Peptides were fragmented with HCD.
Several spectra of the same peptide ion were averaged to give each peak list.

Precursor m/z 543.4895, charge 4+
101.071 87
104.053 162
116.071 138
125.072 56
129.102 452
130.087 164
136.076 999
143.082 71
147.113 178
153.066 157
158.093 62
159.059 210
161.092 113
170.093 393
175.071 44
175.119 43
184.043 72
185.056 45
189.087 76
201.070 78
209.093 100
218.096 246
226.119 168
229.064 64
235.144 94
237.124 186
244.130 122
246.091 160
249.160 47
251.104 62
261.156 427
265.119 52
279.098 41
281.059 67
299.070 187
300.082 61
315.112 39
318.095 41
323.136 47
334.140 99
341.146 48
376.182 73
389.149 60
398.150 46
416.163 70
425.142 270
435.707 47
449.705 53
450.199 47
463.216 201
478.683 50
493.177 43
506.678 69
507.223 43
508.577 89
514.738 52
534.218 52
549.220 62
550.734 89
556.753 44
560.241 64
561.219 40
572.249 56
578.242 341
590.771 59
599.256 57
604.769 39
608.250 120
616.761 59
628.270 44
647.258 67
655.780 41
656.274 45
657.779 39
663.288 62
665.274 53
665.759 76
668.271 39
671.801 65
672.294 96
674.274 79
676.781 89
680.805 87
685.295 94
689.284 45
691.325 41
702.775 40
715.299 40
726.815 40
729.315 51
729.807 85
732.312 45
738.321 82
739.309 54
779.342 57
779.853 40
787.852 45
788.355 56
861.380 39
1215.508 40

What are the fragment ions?
147.11: y1
261.16: y2
376.18: y3
463.22: y4
578.24: y5
691.33: y6
738.32: y12++
787.85: y13++
246.09: b2
129.10: y1-H2O
130.09: y1-NH3
244.13: y2-NH3
561.22: y5-NH3
729.32: y12-H2O++
729.81: y12-NH3++
779.34: y13-NH3++
229.06: b2-NH3
315.11: b3-H2O
416.16: b4-H2O
218.10: a2
300.08: internal DSD-H2O
318.10: internal DSD
101.07: imm Q
104.05: imm M
136.08: imm Y
779.85: y13-NH3++ iso1
788.36: y13++ iso1

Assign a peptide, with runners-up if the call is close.
NMSTYVDYIINQIDSDNK with a potassium ion in place of a proton (+37.956 Da); the site is not settled, probability 99%